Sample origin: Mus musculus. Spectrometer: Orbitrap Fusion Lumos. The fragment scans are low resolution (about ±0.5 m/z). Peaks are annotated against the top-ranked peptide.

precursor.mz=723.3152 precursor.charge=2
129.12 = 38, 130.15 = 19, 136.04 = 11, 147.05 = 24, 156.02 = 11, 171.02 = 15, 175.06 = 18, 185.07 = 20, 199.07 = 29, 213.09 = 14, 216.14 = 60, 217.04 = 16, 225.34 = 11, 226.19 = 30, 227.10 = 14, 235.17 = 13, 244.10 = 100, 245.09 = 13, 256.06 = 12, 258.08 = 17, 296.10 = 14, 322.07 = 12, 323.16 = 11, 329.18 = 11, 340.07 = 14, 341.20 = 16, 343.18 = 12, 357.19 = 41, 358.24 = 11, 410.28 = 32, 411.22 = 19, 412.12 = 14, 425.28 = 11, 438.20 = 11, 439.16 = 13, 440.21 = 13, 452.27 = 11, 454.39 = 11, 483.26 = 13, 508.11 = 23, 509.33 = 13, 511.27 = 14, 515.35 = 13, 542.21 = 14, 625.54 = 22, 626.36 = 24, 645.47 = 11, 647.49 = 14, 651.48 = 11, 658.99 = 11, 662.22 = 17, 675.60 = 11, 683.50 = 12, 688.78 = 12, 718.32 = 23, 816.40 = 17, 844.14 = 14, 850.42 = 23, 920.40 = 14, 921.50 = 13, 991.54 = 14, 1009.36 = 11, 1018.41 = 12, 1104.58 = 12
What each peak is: y1-18 129.12, y1 147.05, a2 216.14, y2-18 or b2-18 226.19, b2 or y2 244.10, a3 329.18, b3-17 340.07, b3 357.19, b3 13C 358.24, y4-98 or b4-18 410.28, y4 508.11, y5 645.47, y7-98 718.32, y7 816.40, y9-98 or b9-18 920.40, y10-98 991.54, y9 1018.41, y11-98 or b11-98 1104.58
Suggested sequence: NELAAMGNHPS(ph)PK
Conf.: very high
Formula: C57H93N18O22PS | Calculated mass: 1444.6170 Da | Mass error: -0.8 ppm | Source protein: Mitogen-activated protein kinase kinase kinase 13 (Map3k13, Q1HKZ5) | Residues the ladder does not order: N1-L3, A5-M6, G7-N8, P10-P12